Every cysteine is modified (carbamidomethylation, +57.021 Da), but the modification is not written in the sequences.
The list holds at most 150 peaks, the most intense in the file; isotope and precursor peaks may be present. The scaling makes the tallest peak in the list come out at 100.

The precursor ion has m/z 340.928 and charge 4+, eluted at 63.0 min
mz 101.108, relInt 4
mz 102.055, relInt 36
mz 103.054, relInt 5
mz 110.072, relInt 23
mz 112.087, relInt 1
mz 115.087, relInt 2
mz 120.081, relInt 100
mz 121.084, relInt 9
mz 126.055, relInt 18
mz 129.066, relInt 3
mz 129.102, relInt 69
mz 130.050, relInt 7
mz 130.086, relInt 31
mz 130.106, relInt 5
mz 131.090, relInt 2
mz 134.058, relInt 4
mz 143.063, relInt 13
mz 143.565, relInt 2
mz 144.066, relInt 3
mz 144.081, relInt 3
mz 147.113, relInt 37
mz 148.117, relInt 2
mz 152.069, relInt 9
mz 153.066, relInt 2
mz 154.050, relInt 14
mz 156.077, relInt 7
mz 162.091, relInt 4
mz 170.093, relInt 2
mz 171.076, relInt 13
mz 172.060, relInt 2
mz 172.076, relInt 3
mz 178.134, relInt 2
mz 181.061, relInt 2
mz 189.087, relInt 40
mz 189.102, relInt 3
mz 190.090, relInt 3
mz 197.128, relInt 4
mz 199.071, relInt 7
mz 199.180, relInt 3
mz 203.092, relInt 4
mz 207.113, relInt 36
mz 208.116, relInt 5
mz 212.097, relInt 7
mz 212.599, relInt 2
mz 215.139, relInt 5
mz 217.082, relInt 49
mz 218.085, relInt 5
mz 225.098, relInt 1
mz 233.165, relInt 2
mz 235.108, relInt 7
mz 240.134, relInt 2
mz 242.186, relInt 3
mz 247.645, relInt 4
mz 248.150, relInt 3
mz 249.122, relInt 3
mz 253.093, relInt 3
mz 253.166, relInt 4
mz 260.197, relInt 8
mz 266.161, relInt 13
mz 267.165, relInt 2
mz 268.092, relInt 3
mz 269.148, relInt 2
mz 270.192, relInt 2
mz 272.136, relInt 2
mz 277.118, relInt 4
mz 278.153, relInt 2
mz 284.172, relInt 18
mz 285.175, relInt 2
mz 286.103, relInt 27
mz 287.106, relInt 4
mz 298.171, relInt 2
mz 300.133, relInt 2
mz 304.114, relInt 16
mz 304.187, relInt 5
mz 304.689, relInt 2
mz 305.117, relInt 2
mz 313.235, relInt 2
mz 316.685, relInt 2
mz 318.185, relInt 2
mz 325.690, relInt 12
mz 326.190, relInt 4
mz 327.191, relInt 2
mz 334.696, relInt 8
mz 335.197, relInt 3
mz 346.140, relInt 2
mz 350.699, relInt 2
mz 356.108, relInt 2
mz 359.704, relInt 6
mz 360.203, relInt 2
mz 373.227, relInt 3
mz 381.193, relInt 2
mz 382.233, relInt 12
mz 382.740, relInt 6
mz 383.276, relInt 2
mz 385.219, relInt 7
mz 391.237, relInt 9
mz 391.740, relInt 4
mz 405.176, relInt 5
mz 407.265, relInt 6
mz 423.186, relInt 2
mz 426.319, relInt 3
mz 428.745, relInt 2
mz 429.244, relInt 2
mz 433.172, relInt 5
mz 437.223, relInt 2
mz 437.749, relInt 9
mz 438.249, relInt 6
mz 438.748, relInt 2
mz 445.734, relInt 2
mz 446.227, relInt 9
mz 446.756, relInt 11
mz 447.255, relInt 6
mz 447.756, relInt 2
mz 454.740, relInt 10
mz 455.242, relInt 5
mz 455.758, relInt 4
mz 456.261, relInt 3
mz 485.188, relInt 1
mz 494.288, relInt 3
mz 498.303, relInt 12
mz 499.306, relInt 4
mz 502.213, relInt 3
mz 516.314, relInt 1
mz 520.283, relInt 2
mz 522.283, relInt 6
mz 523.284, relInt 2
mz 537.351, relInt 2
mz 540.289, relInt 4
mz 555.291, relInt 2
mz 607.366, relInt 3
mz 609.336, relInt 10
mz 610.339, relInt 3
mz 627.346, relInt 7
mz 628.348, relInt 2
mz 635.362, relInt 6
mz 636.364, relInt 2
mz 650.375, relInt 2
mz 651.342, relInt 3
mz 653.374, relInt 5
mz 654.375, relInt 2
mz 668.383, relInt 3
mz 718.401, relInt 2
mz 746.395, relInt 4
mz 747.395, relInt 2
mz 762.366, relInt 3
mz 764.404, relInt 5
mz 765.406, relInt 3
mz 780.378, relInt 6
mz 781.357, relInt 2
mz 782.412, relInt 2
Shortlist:
1) SESFELLRDHK - 0.99
Elemental formula: C59H93N17O20
Theoretical neutral mass: 1359.6783 Da
Share of listed intensity explained: 64%
Cleavages seen: 8 of 10
Source protein: Regulator of microtubule dynamics protein 2 (RMDN2, Q96LZ7)
Position in protein: 197-207
Measured neutral mass: 1359.683 Da
Fragment ions: 101.108 is imm. K, 102.055 is imm. E, 110.072 is imm. H, 112.087 is imm. R-NH3, 120.081 is imm. F, 121.084 is imm. F 13C, 129.102 is y1-H2O, 130.086 is y1-NH3, 130.106 is y1-H2O 13C, 131.090 is y1-NH3 13C, 147.113 is y1, 148.117 is y1 13C, 189.087 is a2, 190.090 is a2 13C, 199.071 is b2-H2O, 207.113 is internal-SF-CO, 208.116 is internal-SF-CO 13C, 217.082 is b2, 218.085 is b2 13C, 225.098 is internal-DH-CO, 235.108 is internal-SF, 249.122 is internal-FE-CO, 253.093 is internal-DH, 266.161 is y2-H2O, 267.165 is y2-H2O 13C, 269.148 is y4-H2O^2+, 270.192 is internal-LR, 272.136 is internal-RD, 277.118 is internal-FE, 278.153 is y4^2+, 284.172 is y2, 285.175 is y2 13C, 286.103 is b3-H2O, 287.106 is b3-H2O 13C, 304.114 is b3, 305.117 is b3 13C, 325.690 is y5-H2O^2+, 326.190 is y5-H2O^2+ 13C, 334.696 is y5^2+, 335.197 is y5^2+ 13C, 382.233 is y6-H2O^2+, 383.276 is internal-LLR, 385.219 is internal-LRD, 391.237 is y6^2+, 391.740 is y6^2+ 13C, 433.172 is b4-H2O, 446.756 is y7-H2O^2+, 447.255 is y7-H2O^2+ 13C, 447.756 is y7-H2O^2+ 13C2, 455.758 is y7^2+, 456.261 is y7^2+ 13C, 498.303 is internal-LLRD, 499.306 is internal-LLRD 13C, 520.283 is y8-H2O^2+, 650.375 is y5-H2O, 668.383 is y5

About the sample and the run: Biological source: Homo sapiens. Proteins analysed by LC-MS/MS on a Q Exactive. Protein cleavage by trypsin. How were the ions fragmented? By HCD.